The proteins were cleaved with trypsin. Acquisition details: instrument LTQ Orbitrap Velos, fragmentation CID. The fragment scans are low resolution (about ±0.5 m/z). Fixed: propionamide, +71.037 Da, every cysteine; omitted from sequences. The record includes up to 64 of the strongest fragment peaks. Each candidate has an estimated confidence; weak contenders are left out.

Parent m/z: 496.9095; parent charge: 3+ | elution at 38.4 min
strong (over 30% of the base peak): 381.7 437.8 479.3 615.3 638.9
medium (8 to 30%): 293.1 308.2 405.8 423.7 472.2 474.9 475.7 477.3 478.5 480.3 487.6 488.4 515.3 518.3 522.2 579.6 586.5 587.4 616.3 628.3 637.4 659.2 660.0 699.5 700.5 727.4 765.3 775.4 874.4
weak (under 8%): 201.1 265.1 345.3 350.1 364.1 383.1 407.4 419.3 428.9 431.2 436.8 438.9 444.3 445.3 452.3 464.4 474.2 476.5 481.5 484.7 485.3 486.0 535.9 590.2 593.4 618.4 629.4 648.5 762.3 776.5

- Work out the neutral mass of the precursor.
  M = (m/z − 1.00728) × 3 = 1487.707 Da.

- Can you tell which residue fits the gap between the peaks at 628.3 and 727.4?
  Here the gap is 99.1, a match for valine (V) with its residue mass of 99.1.

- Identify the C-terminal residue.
  R = arginine.

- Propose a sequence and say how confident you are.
  YHLDVVM(ox)PVDER, probability 99%

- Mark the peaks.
  419.3 -> y3; 518.3 -> y4; 615.3 -> y5; 308.2 -> y5++; 762.3 -> y6; 381.7 -> y6++; 431.2 -> y7++; 628.3 -> b5; 727.4 -> b6; 364.1 -> b6++; 874.4 -> b7; 437.8 -> b7++; 535.9 -> b9++; 593.4 -> b10++; 477.3 -> b8-H2O++; 616.3 -> y5 isotope

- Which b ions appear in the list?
  b5, b6, b7, b9 and b10.

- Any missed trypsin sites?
  There are none.

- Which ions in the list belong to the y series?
  y3, y4, y5, y6 and y7.